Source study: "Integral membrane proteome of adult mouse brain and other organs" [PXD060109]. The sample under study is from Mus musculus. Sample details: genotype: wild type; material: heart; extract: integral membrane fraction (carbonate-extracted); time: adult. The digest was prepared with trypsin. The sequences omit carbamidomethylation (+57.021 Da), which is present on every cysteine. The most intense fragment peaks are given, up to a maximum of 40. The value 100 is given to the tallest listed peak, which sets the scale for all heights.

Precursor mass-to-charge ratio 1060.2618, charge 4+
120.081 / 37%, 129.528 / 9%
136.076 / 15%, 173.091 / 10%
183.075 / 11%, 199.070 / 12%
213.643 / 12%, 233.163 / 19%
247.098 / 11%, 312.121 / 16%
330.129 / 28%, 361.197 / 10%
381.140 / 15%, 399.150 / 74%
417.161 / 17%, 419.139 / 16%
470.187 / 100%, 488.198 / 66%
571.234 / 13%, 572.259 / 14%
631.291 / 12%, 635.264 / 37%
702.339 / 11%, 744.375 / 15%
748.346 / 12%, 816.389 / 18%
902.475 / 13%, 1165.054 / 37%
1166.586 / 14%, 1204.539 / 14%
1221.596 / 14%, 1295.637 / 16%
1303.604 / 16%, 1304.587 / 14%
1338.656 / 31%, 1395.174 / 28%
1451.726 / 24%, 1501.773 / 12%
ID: (fo)-ATESAFIASTDDVLISFLPLAHMFETVVECVMLCHGAK
Est. probability: 0.40
Fragment matches: immonium F 120.081; a2+ 173.091; b2-H2O+ 183.075; b3-H2O+ 312.121; b3+ 330.129; b4-H2O+ 399.150; b4+ 417.161; STDD internal 419.139; b5-H2O+ 470.187; b5+ 488.198; y5+ 572.259; b6+ 635.264; b7+ 748.346; y7+ 816.389; y20++ 1165.054; y10+ 1204.539; y21++ 1221.596; y11+ 1303.604; y23++ 1338.656; y24++ 1395.174; y25++ 1451.726